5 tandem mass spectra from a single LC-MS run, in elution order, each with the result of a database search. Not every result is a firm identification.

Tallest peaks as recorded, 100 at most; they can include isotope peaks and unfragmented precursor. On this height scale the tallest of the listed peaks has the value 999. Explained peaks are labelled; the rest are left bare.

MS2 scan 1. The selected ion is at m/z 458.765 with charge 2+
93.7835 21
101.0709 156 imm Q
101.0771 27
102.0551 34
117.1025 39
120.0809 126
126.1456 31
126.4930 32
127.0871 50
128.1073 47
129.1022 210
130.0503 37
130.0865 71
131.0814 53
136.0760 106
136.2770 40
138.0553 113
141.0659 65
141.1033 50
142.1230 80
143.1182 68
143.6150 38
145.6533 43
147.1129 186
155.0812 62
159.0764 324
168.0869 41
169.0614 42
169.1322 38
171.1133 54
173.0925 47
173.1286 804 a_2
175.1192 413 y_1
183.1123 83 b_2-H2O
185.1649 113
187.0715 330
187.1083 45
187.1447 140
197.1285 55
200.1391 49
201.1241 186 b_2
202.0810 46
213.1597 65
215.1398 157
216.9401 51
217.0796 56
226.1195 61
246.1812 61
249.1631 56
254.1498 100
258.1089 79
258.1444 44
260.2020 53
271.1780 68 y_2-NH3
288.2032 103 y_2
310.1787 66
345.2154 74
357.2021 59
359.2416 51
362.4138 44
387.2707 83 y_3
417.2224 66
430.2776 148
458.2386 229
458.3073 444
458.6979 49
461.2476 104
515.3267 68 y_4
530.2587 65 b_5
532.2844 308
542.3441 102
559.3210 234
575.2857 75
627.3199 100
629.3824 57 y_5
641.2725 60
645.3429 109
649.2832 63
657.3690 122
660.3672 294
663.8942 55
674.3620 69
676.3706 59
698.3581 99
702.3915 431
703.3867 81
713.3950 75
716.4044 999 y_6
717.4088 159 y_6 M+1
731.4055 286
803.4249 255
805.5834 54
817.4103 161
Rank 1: TVSNQVIR, probability 90%
Calculated mass: 915.5138 Da; Neutral mass: 915.515 Da

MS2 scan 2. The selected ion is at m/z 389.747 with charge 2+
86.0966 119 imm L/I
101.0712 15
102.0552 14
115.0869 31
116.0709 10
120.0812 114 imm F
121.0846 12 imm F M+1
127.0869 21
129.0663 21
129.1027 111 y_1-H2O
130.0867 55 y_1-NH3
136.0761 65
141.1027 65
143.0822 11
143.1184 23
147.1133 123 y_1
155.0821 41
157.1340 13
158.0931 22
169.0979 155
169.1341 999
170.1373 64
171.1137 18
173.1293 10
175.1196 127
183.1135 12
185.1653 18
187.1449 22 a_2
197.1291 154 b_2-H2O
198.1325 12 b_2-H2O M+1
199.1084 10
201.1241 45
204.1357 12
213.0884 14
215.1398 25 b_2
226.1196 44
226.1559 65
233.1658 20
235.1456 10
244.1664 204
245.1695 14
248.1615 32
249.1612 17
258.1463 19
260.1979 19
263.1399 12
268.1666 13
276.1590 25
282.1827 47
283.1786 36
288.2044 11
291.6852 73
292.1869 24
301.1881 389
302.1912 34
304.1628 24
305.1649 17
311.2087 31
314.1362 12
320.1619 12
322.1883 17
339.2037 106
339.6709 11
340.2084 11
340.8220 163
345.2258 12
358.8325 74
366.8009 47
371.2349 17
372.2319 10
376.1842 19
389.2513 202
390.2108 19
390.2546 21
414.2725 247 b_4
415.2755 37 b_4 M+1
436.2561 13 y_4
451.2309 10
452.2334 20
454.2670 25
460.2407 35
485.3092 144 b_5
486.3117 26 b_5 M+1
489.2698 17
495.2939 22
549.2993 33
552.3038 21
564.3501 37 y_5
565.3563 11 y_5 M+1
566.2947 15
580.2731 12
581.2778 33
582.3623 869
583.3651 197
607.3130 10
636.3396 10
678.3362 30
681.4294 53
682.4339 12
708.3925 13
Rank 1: TLKAAFK, probability 55% / PAPVVAPK, probability 15%
More than one sequence is compatible with the scan.
Neutral mass: 777.479 Da

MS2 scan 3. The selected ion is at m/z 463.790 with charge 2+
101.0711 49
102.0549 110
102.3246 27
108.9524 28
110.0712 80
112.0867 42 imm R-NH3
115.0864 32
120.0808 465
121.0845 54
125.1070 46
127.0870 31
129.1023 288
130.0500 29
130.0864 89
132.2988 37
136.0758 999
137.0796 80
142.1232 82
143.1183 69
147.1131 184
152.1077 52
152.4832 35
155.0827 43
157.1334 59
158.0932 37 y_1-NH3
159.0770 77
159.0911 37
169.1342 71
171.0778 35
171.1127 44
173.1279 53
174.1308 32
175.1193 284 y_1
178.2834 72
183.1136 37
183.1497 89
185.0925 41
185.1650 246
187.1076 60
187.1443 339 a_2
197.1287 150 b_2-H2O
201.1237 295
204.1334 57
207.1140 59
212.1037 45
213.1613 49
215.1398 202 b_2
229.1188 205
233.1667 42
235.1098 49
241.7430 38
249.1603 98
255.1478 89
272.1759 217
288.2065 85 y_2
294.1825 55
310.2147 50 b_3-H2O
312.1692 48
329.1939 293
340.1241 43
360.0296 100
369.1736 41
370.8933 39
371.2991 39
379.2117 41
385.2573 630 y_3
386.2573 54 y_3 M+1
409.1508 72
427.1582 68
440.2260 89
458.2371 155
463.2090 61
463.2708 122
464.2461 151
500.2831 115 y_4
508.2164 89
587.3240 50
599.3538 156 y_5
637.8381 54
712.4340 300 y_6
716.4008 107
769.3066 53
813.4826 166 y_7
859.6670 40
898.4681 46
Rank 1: LTLVDPLR, probability 99%
Calculated mass: 925.5597 Da; Neutral mass: 925.565 Da

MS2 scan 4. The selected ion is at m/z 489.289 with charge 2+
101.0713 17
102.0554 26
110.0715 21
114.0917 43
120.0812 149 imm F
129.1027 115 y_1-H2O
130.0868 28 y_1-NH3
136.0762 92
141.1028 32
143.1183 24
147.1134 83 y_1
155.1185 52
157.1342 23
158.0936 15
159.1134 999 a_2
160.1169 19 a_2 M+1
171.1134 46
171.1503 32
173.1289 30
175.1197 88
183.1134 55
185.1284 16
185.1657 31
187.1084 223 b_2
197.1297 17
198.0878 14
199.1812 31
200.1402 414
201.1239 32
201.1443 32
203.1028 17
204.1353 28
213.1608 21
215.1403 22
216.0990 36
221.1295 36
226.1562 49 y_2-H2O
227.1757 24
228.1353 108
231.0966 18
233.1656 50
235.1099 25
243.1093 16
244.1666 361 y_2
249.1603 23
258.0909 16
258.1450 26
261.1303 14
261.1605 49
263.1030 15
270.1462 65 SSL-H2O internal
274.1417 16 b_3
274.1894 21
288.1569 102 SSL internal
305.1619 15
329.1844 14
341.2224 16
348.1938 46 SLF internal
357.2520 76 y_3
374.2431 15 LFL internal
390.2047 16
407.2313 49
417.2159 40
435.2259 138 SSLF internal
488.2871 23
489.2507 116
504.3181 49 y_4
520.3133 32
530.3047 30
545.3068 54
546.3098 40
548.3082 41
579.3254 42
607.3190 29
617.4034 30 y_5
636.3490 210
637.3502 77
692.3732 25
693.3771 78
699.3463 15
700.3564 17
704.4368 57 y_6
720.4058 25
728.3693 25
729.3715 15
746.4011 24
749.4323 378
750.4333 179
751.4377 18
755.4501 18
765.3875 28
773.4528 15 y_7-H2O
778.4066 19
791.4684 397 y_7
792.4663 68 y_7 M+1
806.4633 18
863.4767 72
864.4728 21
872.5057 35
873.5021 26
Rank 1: SVSSLFLPK, probability 98%
Calculated mass: 976.5593 Da; Neutral mass: 976.563 Da

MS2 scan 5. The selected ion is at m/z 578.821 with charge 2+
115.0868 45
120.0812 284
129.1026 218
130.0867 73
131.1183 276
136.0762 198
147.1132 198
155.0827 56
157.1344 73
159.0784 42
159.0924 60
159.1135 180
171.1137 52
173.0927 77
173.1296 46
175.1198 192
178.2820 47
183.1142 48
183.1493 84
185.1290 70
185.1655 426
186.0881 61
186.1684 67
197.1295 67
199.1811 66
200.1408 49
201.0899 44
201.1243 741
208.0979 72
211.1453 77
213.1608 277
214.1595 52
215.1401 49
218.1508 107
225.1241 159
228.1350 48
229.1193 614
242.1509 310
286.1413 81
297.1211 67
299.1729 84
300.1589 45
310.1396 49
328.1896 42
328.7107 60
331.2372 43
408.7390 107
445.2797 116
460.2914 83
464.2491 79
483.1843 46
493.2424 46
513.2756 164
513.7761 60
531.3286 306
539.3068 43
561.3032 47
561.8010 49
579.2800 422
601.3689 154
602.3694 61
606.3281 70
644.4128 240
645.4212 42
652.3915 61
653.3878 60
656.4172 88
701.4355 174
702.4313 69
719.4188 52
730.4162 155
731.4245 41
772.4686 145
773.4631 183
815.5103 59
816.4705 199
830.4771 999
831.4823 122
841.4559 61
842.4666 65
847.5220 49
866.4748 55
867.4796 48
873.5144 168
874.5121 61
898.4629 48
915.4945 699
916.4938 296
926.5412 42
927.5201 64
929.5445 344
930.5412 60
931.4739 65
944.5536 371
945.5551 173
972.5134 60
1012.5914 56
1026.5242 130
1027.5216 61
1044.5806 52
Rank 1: no confident match
Neutral mass: 1155.627 Da

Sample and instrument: Protein digestion was performed with trypsin. Acquired on Orbitrap Fusion Lumos.